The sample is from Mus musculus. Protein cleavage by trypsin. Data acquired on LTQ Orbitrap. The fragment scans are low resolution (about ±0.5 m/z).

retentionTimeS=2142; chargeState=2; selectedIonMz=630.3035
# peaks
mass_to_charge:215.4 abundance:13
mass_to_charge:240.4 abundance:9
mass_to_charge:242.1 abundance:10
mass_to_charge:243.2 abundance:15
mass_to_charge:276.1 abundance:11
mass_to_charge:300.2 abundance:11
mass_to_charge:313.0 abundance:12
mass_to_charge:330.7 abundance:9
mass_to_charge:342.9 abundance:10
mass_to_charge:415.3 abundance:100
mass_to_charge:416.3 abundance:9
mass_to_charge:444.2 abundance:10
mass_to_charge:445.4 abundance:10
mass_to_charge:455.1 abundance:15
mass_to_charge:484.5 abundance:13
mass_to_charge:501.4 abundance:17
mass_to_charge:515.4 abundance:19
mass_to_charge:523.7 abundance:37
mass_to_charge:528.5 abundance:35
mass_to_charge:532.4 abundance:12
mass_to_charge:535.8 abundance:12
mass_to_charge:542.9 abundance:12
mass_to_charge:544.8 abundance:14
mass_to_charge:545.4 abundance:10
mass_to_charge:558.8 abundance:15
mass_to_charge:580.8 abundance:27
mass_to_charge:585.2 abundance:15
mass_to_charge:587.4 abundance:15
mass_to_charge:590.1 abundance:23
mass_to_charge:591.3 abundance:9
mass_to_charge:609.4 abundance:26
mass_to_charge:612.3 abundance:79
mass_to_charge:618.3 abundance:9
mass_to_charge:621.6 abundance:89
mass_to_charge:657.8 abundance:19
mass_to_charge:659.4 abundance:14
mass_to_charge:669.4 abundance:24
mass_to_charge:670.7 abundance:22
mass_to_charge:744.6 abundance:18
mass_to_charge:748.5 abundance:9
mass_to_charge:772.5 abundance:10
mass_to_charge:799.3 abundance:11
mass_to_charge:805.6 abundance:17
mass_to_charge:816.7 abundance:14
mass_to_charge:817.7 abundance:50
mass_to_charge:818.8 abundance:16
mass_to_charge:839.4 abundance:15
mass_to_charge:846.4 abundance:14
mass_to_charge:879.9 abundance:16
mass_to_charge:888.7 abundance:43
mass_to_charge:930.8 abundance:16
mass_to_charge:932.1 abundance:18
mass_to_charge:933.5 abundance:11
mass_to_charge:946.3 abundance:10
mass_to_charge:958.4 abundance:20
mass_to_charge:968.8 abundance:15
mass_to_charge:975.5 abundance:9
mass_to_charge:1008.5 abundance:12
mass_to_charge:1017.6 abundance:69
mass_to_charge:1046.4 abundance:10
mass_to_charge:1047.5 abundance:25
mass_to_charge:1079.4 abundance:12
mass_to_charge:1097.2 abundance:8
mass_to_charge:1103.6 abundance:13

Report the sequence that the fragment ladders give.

Since the precursor at m/z 630.3035 has charge 2+, its neutral mass is 1258.592 Da.

Stepping through the y ions from the C-terminus, beginning from water plus a proton (19.018):
y 415.3: +396.3 = a gap, not read here
y 528.5: +113.2 = L/I
y 657.8: +129.3 = E
y 817.7: +159.9 = C(+57.02)
y 888.7: +71.0 = A
y 1017.6: +128.9 = E
Going from the last y ion to the whole peptide (MH+): 242.0 = possibly E + L/I, or K/Q + N

b series, N-terminal residue first, counted from a proton (1.007):
b2 243.2: +242.2 = possibly E + L/I, or K/Q + N
b 1008.5: +765.3 = a gap, not read here
Step from the final b ion to the whole peptide (MH+ - H2O): 233.1 = a gap, not read here

The complement of y 415.3 lies 163.2 from b 1008.5: Y

Sequence with mass gaps: (242.2 Da)EAC[Carbamidomethyl]ELY(233.1 Da). Read L as L or I.

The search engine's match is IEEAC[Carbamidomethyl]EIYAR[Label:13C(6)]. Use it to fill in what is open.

IE weighs 242.127, for the gap of 242.2.
AR[Label:13C(6)] weighs 233.158, for the gap of 233.1.
Its calculated mass is 1258.596 Da, and the precursor gives 1258.592.

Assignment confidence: almost certain, 99%
Assignments: 415.3 -> y3 +YAR[Label:13C(6)] | 528.5 -> y4 +I | 657.8 -> y5 +E | 817.7 -> y6 +C[Carbamidomethyl] | 888.7 -> y7 +A | 1017.6 -> y8 +E | 243.2 -> b2 +IE | 1008.5 -> b8 | 215.4 -> a2 | 621.6 -> parent-H2O++ | 416.3 -> y3 isotope | 818.8 -> y6 isotope